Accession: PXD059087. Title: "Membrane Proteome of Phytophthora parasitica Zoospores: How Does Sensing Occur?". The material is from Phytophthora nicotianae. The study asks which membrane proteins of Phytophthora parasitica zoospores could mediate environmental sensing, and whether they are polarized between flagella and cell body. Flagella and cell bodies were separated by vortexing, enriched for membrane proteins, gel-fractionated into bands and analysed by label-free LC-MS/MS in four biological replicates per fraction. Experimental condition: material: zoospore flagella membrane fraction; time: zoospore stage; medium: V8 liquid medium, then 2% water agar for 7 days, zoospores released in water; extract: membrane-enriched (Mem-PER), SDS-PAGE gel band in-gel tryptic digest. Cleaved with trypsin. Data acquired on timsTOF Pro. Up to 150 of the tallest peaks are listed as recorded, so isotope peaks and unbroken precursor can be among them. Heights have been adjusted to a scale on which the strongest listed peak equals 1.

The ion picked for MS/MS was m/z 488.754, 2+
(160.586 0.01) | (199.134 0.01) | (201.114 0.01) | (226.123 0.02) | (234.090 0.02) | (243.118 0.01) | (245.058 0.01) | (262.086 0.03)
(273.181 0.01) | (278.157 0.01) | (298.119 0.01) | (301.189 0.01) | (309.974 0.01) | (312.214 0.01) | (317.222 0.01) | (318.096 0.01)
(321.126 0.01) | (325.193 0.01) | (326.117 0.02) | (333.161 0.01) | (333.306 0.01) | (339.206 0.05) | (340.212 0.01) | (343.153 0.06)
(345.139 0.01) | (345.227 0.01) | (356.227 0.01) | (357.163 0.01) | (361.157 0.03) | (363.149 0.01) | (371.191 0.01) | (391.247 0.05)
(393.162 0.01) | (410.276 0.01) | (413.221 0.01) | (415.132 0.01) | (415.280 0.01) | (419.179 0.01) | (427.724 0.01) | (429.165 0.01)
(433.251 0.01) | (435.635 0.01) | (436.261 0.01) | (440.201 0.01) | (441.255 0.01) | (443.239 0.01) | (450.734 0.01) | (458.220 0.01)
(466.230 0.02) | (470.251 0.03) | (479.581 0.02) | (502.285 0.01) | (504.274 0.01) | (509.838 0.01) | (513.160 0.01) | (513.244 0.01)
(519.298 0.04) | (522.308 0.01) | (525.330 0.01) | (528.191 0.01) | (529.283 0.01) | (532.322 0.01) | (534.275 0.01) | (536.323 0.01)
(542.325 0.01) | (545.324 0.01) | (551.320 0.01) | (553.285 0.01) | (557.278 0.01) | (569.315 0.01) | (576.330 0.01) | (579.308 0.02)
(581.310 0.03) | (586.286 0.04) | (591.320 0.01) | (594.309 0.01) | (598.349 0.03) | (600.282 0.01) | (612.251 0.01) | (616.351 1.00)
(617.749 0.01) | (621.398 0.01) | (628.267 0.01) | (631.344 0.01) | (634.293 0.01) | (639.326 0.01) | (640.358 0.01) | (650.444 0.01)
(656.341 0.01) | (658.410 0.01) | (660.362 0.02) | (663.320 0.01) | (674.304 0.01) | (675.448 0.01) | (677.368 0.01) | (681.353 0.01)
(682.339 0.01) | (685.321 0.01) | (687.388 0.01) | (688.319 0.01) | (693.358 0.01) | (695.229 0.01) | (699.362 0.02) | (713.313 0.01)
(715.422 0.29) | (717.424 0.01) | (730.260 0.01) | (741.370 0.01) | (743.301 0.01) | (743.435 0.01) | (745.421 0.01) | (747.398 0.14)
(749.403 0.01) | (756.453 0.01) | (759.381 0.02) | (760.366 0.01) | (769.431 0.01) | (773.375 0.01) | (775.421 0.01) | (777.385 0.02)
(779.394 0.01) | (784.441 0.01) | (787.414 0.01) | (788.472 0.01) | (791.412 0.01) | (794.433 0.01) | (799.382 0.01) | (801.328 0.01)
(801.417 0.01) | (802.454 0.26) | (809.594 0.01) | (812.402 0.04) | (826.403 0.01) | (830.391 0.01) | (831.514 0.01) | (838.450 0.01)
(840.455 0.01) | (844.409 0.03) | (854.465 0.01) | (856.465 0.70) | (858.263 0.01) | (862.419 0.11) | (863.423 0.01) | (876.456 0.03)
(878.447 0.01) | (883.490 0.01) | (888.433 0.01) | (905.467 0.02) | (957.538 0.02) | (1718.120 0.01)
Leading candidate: C(pam)SVPQIMK, fairly high
Mods: propionamide on C1 | Chemical formula: C41H73N11O12S2 | Explained intensity: 44% | Bonds covered: 6 of 7 | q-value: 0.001 | Protein match: Cytochrome b-c1 complex subunit 6 (L914_10641, W2IU60)
Assignments: 616.351 (y5), 715.422 (y6), 802.454 (y7), 339.206 (int PQI), 519.298 (y4), 262.086 (b2), 361.157 (b3), 699.362 (b6), 234.090 (a2), 278.157 (y2), 830.391 (b7), 340.212 (int PQI isotope), 333.161 (a3), 440.201 (b4-H2O), 784.441 (y7-H2O), 681.353 (b6-H2O)